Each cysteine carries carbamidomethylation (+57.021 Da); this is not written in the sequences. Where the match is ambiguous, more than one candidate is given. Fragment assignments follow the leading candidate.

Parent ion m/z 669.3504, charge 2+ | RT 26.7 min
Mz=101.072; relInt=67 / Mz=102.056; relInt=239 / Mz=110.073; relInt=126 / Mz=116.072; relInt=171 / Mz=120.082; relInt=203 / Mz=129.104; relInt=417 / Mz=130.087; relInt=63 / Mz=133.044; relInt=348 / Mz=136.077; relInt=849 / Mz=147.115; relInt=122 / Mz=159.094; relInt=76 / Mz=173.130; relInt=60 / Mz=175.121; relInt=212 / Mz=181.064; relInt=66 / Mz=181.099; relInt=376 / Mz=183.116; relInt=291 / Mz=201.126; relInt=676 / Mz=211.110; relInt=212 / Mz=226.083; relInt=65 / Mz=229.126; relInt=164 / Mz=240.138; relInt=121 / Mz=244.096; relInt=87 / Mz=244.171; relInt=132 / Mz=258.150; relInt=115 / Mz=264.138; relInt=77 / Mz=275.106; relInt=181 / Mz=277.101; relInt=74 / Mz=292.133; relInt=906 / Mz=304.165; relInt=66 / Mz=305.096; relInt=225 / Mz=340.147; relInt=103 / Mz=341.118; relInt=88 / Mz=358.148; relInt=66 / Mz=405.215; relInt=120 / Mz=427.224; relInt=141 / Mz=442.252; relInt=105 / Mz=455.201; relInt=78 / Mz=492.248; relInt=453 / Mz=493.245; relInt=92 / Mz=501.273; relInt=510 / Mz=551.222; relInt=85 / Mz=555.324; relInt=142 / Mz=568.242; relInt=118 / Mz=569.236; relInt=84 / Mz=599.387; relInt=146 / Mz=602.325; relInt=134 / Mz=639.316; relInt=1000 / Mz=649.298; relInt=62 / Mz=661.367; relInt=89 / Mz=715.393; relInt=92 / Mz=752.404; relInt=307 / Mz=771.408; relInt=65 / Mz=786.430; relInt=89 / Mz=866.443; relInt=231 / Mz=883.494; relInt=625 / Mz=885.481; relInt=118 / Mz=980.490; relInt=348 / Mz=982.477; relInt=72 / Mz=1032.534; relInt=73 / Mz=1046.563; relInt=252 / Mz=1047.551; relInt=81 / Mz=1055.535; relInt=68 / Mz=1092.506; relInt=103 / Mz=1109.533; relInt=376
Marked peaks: 101.07: immonium Q, 102.06: immonium E, 129.10: y1-H2O, 130.09: y1-NH3, 136.08: immonium Y, 147.12: y1, 258.15: y2-NH3, 264.14: a2, 275.11: b2-NH3, 292.13: b2, 442.25: y8++, 455.20: b3, 501.27: y4, 602.33: y5, 715.39: y6, 786.43: y7, 883.49: y8, 1046.56: y9
Candidate: YQYPALTPEQK
Match probability: 99%
PTMs: none; Formula: C62H92N14O19; Calculated monoisotopic mass: 1336.6663 Da; Precursor error: +14.9 ppm; Bond coverage: 7 of 10; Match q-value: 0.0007; From protein: Fructose-bisphosphate aldolase A (ALDOA, P04075); Position in protein: 3-13; Neutral mass: 1336.686 Da; Specificity: one end was not made by the enzyme; Stretches of unproven order: Y1-Q2, P8-Q10

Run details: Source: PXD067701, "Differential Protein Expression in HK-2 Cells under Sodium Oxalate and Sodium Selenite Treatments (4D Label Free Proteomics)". Sample: Homo sapiens. Experimental condition: strain: HK-2; material: cells. Proteolysis: trypsin. Run on Q Exactive, fragmented with HCD.